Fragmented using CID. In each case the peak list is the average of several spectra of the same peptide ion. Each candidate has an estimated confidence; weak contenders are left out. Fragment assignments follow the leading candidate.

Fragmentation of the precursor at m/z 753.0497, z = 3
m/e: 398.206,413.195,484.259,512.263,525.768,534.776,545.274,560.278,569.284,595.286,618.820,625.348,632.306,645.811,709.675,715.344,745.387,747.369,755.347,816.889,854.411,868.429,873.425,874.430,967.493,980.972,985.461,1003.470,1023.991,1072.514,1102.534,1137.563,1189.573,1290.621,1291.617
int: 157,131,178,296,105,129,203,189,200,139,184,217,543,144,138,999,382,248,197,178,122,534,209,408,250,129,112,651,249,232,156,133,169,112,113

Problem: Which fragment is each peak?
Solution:
* 398.206 = y3
* 545.274 = y4
* 632.306 = y5
* 745.387 = y6
* 874.430 = y7
* 1003.470 = y8
* 1102.534 = y9
* 1189.573 = y10
* 595.286 = y10^2+
* 1290.621 = y11
* 645.811 = y11^2+
* 816.889 = y14^2+
* 873.425 = y15^2+
* 1023.991 = y18^2+
* 1072.514 = y19^2+
* 715.344 = y19^3+
* 413.195 = b4
* 512.263 = b5
* 625.348 = b6
* 868.429 = b8
* 967.493 = b9
* 985.461 = y8-H2O
* 1137.563 = b11-H2O
* 747.369 = parent-NH3^3+
* 1291.617 = y11 isotope

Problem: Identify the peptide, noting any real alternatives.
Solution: IPSDVLQDVTSVEELSFHNK, probability 99%